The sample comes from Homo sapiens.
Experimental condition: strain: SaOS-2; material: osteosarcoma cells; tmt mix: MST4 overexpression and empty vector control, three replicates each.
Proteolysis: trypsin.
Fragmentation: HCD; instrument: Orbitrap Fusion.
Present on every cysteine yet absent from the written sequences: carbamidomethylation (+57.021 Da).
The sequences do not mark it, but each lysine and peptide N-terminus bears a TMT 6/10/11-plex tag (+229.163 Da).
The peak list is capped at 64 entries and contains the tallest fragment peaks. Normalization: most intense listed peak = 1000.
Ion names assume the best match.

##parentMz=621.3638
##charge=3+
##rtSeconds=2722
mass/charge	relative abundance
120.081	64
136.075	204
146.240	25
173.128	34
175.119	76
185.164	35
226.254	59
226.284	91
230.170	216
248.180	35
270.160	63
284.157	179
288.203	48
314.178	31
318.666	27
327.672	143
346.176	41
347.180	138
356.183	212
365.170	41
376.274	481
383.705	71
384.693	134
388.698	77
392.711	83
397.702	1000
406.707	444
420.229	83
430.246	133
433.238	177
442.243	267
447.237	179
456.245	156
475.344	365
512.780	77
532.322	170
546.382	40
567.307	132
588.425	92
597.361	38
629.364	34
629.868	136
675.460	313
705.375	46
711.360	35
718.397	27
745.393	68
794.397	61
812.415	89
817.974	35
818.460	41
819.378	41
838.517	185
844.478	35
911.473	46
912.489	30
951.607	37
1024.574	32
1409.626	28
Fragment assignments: 376.27 y1 +K, 475.34 y2 +V, 588.43 y3 +L, 675.46 y4 +S, 838.52 y5 +Y, 951.61 y6 +L, 430.25 b2 +AE, 567.31 b3 +H, 284.16 b3++, 327.67 b4++ +S, 711.36 b5 +G, 356.18 b5++, 812.42 b6 +T, 406.71 b6++, 911.47 b7 +V, 456.25 b7++, 1024.57 b8 +L, 512.78 b8++, 318.67 b4-H2O++, 347.18 b5-H2O++, 794.40 b6-H2O, 397.70 b6-H2O++, 447.24 b7-H2O++, 136.08 Y immonium, 230.17 tag ion
Best candidate: AEHSGTVLYSLVK
Confidence: very high, 99%
PTMs: only the fixed ones
Monoisotopic mass: 1861.0715 Da
Error: -1.0 ppm
Matched intensity: 68%
Bond coverage: 11 of 12
Source protein: Protocadherin Fat 1 (FAT1, Q14517)
Location: 2727-2739
Protein's organism: Homo sapiens